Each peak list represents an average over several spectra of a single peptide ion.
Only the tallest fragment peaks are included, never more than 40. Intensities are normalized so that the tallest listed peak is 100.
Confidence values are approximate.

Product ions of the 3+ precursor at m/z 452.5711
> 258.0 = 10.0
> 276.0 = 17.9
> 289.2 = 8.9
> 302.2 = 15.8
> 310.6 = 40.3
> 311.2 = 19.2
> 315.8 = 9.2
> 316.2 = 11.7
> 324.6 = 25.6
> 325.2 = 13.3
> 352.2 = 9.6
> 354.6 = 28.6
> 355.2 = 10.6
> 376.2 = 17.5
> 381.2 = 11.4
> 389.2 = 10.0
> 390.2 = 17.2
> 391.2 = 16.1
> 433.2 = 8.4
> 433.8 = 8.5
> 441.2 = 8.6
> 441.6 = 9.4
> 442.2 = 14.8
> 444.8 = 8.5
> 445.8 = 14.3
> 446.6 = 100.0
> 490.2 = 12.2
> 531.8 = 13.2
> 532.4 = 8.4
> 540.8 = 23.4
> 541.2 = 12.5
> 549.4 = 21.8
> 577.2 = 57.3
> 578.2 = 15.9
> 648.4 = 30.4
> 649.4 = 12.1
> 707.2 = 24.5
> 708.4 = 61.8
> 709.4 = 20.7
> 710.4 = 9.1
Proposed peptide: VLHQAVMSVDEK
Est. probability: 99%
PTMs: none
Bonds covered: 5 of 11
Order not fixed by the main ion series: V1-A5, V9-D10, E11-K12
Identified fragments: {"y2": 276.0, "y6 2+": 354.6, "b7 2+": 390.2, "b8 2+": 433.8, "precursor-H2O 3+": 446.6, "y4": 490.2, "b10 2+": 540.8, "b5": 549.4, "y5": 577.2, "y5 iso1": 578.2, "b6": 648.4, "b6 iso1": 649.4, "y6": 708.4, "y6 iso1": 709.4}

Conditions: Derived from Danio rerio. The data were collected using CID fragmentation. Fragment tolerance: 0.5 m/z.